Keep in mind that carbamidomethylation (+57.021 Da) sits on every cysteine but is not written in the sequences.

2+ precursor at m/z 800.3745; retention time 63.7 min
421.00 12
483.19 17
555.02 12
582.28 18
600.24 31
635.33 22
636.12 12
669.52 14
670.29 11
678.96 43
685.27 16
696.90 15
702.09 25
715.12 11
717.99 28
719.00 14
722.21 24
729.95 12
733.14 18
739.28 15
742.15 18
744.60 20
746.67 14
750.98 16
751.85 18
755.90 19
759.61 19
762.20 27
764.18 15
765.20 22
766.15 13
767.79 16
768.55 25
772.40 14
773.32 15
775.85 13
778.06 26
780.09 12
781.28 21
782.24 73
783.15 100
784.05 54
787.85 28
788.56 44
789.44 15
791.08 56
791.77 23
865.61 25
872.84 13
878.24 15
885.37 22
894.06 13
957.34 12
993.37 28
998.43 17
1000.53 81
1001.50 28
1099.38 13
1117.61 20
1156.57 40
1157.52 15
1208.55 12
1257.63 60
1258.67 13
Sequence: GWVTGVDYSGWTSGK [confident, 99%]
Modified residues: none
Mass error: -1.3 ppm
Intensity explained: 33%
Bonds covered: 9 of 14
Order taken from the database: G1-W2, G10-W11, T12-K15
Fragment matches: {"b5-H2O": 483.19, "b6-H2O": 582.28, "b6": 600.24, "y6": 635.33, "y13²⁺": 678.96, "y7": 722.21, "parent-H2O²⁺": 791.08, "b8": 878.24, "y8": 885.37, "y9": 1000.53, "y9 M+1": 1001.50, "y10": 1099.38, "y11": 1156.57, "y11 M+1": 1157.52, "b11": 1208.55, "y12": 1257.63, "y12 M+1": 1258.67}

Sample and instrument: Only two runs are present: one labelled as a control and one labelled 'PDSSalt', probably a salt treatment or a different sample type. Digestion enzyme: trypsin. Fragmentation method: CID. MS2 resolution: low (0.5 m/z tolerance).